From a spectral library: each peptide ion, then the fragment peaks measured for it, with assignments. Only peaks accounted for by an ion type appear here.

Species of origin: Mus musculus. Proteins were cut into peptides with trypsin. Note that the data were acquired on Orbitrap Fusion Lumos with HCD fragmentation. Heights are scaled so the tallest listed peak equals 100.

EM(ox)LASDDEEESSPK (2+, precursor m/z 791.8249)
129.102	15 = y1-H2O
130.086	4 = y1-NH3
147.113	9 = y1
157.097	2 = int(SP-CO)
157.133	2 = int(LA-CO)
159.076	2 = int(AS)
167.081	7 = int(SP-H2O)
185.092	5 = int(SP)
185.128	3 = int(LA)
189.087	2 = int(ES-CO)
213.087	11 = b2-CH4SO
217.082	3 = int(ES)
226.155	2 = y2-H2O
244.165	17 = y2
245.077	2 = int(DE)
259.075	56 = b2-H2O
259.090	3 = int(EE)
261.127	2 = int(M(ox)L)
277.085	41 = b2
326.171	3 = b3-CH4SO
331.198	11 = y3
372.159	59 = b3-H2O
390.169	17 = b3
418.229	11 = y4
443.196	11 = b4-H2O
461.207	4 = b4
530.227	3 = b5-H2O
547.272	7 = y5
644.780	2 = y12-H2O^2+
676.311	8 = y6
787.348	2 = y7-H2O
805.357	9 = y7
920.383	18 = y8
1035.409	31 = y9
1104.437	8 = y10-H2O
1122.442	100 = y10
1175.470	4 = y11-H2O
1193.479	62 = y11
1288.558	2 = y12-H2O
1306.563	38 = y12
Assignment confidence: 0.99